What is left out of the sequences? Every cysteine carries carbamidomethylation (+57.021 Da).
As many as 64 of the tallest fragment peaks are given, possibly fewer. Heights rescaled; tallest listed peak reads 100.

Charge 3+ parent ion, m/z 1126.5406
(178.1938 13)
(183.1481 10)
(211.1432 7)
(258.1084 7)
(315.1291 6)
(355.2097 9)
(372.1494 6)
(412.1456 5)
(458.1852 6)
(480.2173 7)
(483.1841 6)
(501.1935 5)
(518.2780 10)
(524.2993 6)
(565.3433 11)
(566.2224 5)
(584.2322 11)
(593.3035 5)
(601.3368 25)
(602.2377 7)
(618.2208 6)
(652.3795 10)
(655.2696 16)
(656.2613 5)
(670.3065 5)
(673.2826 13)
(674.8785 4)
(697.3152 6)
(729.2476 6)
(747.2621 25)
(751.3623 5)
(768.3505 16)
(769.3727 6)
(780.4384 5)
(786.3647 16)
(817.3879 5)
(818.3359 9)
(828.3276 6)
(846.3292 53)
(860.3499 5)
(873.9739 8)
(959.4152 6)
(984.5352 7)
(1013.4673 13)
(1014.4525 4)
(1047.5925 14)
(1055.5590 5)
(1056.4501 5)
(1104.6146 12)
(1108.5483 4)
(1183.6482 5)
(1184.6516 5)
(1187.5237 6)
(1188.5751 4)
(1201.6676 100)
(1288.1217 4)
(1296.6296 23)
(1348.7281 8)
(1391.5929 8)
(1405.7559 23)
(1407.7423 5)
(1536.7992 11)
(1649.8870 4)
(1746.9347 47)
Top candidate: ATEGGGEALPSGSECEVPLMGFPGPGLQSPLHAK
Conf.: 90%
Close rivals: none found
Elemental formula: C146H229N39O49S2
Monoisotopic mass: 3376.6068 Da
Matched intensity: 63%
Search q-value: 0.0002
Precursor neutral mass: 3376.600 Da
Assignments: y3 355.2097, y5 565.3433, y6 652.3795, y7 780.4384, y10 1047.5925, y10++ 524.2993, y11 1104.6146, y12 1201.6676, y12++ 601.3368, y13 1348.7281, y13++ 674.8785, y14 1405.7559, y15 1536.7992, y16 1649.8870, y17 1746.9347, y17++ 873.9739, y25++ 1296.6296, b7 602.2377, b8 673.2826, b9 786.3647, y12-H2O 1183.6482, y12-NH3 1184.6516, y25-NH3++ 1288.1217, b7-H2O 584.2322, b8-H2O 655.2696, b9-H2O 768.3505, int(LP-CO) 183.1481, int(LP) 211.1432, int(GEA) 258.1084, int(GGEA) 315.1291, int(PSGSE) 458.1852, int(PSGSEC) 618.2208

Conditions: The sample was sourced from Homo sapiens. Conditions of this sample: material: retinal pigment epithelium, organelle-enriched fraction; clinical group: no AMD (Minnesota Grading System stage 1). Proteolysis was carried out with trypsin. Mass spectrometer used: Orbitrap Fusion Lumos.